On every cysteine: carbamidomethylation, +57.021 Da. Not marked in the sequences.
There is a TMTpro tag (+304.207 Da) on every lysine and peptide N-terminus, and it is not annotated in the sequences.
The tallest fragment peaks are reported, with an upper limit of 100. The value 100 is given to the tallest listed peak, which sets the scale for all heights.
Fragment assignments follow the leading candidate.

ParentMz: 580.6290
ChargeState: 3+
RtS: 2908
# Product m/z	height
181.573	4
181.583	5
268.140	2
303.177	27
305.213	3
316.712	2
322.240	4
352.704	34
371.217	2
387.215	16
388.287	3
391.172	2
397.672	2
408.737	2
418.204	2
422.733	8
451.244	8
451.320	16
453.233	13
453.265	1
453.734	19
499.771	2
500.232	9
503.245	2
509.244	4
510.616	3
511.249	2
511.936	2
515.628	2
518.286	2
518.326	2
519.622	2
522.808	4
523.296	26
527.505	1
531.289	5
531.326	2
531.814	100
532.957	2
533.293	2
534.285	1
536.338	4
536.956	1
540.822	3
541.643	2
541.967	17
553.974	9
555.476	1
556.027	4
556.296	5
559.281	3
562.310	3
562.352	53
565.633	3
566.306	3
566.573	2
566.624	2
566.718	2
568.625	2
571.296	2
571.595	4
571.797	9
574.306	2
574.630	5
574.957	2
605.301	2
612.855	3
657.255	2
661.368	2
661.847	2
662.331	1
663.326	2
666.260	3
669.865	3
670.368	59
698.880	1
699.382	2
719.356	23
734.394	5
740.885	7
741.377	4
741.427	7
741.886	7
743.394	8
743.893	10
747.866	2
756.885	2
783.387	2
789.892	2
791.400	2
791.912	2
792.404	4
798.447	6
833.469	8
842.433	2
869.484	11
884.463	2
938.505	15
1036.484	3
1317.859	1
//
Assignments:
mz,ion
303.177,y3
418.204,y4
531.289,y5
741.427,y7
371.217,y7²⁺
798.447,y8
869.484,y9
1036.484,y10
352.704,b3²⁺
500.232,b6²⁺
605.301,b8²⁺
661.847,b9²⁺
719.356,b10²⁺
747.866,b11²⁺
783.387,b12²⁺
938.505,y10-H3PO4
387.215,b4-H3PO4²⁺
422.733,b5-H3PO4²⁺
451.244,b6-H3PO4²⁺
499.771,b7-H3PO4²⁺
612.855,b9-H3PO4²⁺
670.368,b10-H3PO4²⁺
698.880,b11-H3PO4²⁺
734.394,b12-H3PO4²⁺
574.630,parent-H2O³⁺
574.957,parent-NH3³⁺
305.213,cleaved tag
699.382,b11-H3PO4²⁺ 13C
Proposed sequence: RQDS[Phospho]AGPILDGAR
Probability correct: 99%
Mods: phosphorylation on S4 | Chemical formula: C63[13C]7H120N21[15N]2O26P | Monoisotopic mass: 1738.8688 Da | Explained intensity: 38% | Cleavages seen: 9 of 12 | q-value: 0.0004 | From protein: Cingulin-like protein 1 (Cgnl1, Q6AW69) | Protein positions: 281-293 | Taxon: Mus musculus | Precursor neutral mass: 1738.865 Da | Order not shown by the fragments: R1-D3, P7-I8

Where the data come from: Species sampled: Mus musculus. Cells lysed in urea buffer, reduced, alkylated, digested with LysC and trypsin, TMTpro 16-plex labelled and pooled. Phosphopeptides enriched by sequential metal oxide affinity chromatography (SMOAC), basic reversed-phase fractionated, analysed on an Orbitrap Eclipse with HCD MS2 or SPS MS3. Digest: trypsin. Spectra were acquired by CID fragmentation; the instrument was Orbitrap Eclipse.